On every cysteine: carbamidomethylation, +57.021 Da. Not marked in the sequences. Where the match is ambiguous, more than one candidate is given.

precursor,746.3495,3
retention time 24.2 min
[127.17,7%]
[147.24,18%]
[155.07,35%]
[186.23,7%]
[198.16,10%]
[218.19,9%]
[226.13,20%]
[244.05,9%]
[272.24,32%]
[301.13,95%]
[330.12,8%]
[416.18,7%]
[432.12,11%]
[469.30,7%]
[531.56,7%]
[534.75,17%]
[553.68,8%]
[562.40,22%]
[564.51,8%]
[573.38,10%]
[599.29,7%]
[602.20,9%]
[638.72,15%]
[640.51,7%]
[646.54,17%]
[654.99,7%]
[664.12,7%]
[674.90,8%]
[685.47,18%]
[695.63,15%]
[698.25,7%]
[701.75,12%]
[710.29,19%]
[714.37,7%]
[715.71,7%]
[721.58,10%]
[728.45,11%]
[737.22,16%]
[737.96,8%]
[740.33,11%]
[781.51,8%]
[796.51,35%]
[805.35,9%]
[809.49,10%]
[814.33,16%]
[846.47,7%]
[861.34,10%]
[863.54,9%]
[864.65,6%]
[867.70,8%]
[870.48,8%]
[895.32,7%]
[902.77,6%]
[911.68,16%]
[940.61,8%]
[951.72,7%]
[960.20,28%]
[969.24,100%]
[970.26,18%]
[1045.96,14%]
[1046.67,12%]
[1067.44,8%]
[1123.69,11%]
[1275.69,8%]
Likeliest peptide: PNEKTDGKPGVPAQGDETDPGAG (very likely)
Elemental formula: C92H145N27O38; Monoisotopic mass: 2236.0244 Da; Error: +1.0 ppm; Cleavages seen: 10 of 22; Peptide ends: one end was not made by the enzyme; Order not shown by the fragments: P1-K4, T5-D6, G7-K8, P9-V11, P12-D16, P20-G21
Peaks accounted for: [(147.24, "y2"), (186.23, "y3-H2O"), (301.13, "y4"), (416.18, "y5"), (469.30, "b4"), (562.40, "b11²⁺"), (685.47, "b6"), (721.58, "b22³⁺"), (796.51, "b16²⁺"), (861.34, "b17²⁺"), (870.48, "b8"), (902.77, "b18-H2O²⁺"), (911.68, "b18²⁺"), (960.20, "b19-H2O²⁺"), (969.24, "b19²⁺"), (1045.96, "b21²⁺"), (1123.69, "b11")]

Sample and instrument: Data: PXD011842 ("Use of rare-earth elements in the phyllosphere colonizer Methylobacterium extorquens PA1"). The sample is from Methylorubrum extorquens PA1. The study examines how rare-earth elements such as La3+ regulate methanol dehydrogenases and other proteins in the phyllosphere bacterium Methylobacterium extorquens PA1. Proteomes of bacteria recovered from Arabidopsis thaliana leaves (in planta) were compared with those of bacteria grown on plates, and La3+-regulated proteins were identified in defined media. The sample: strain: PA1; material: bacterial cells; setting: in planta (Arabidopsis thaliana phyllosphere). Digestion enzyme: trypsin. Instrument: Orbitrap Fusion, HCD. The fragment scans are low resolution (about ±0.5 m/z).